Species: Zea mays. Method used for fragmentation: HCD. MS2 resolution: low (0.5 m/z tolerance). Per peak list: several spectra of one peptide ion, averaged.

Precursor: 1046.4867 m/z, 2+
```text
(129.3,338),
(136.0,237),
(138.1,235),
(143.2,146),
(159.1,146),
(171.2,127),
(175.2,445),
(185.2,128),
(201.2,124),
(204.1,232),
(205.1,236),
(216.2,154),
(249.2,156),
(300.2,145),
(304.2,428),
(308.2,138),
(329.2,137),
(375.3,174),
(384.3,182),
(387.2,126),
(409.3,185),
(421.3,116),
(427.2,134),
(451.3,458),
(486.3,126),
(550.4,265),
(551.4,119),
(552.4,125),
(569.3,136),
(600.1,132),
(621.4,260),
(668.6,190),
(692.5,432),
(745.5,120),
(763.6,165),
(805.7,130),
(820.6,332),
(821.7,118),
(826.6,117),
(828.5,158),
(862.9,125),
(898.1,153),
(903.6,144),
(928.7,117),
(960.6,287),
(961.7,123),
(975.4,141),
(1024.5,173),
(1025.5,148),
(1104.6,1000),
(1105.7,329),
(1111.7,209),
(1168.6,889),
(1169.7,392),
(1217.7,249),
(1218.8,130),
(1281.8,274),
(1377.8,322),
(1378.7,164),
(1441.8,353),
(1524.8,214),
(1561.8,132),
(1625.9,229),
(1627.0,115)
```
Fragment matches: 175.2 -> y1, 451.3 -> y3, 550.4 -> y4, 621.4 -> y5, 692.5 -> y6, 763.6 -> y7, 820.6 -> y8, 1024.5 -> y10, 1111.7 -> y11, 1168.6 -> y12, 1281.8 -> y13, 1441.8 -> y14, 205.1 -> b2, 745.5 -> y7-H2O, 486.3 -> b5-H2O, 1524.8 -> b16-H2O, 375.3 -> a4, 304.2 -> y2 or b3, 551.4 -> y4 13C, 821.7 -> y8 13C, 1169.7 -> y12 13C
Likeliest peptide: FGVVTM(+15.99)C(+57.02)IGSGM(+15.99)GAAAVFER
Estimated probability: 0.99
Molecular formula: C89H142N24O28S3 | Monoisotopic mass: 2090.9588 Da | Intensity explained: 43% | Backbone bonds with an ion: 13 of 19 | Order not shown by the fragments: F1-G2, V3-M6, G11-M12, F18-E19